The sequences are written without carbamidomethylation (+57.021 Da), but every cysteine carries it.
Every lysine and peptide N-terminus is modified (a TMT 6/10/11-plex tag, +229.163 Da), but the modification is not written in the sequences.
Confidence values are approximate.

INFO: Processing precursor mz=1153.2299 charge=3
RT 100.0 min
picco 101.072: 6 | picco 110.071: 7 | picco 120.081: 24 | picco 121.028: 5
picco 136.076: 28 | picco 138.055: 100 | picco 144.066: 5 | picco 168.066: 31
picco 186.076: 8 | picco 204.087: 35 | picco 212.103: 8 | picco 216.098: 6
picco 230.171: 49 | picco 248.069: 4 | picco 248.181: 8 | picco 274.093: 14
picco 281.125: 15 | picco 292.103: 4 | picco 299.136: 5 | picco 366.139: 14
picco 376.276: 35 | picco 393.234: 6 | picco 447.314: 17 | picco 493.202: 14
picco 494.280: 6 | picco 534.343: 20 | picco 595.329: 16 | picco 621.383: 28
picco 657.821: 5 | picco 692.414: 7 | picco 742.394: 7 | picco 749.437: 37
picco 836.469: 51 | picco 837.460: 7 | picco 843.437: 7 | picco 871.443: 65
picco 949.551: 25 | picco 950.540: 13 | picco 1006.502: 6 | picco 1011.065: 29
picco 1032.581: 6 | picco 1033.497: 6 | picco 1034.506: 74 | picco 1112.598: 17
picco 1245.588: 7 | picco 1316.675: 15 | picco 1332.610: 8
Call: YTTFEYPNSISFSCNTGFYLSGASSAK (prob. 99%)
Mods: only the fixed ones
Molecular formula: C151[13C]8H231N33[15N]2O49S
Calculated mass: 3456.6590 Da
Share of listed intensity explained: 60%
Cleavages seen: 15 of 26
Source protein: Beta-2-glycoprotein 1 (APOH, A0ABI7X0V5)
Organism: Felis catus
Precursor neutral mass: 3456.668 Da
Order not shown by the fragments: P7-N8, S9-Y19
Marked peaks: 1034.506: b6+, 871.443: b5+, 836.469: y7+, 230.171: cleaved tag, 749.437: y6+, 376.276: y1+, 136.076: imm. Y, 621.383: y4+, 949.551: y8+, 120.081: imm. F, 534.343: y3+, 447.314: y2+, 595.329: b3+, 281.125: int(PNS-H2O), 212.103: int(PN), 1245.588: b8+, 742.394: b4+, 692.414: y5+, 494.280: b2+, 393.234: b1+, 216.098: int(NT), 1006.502: a6+, 299.136: int(PNS), 248.069: int(SC)

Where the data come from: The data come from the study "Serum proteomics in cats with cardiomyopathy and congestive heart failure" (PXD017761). Material from Felis catus was analysed. Recorded for this sample: material: serum. Digested with trypsin. Instrument = Q Exactive.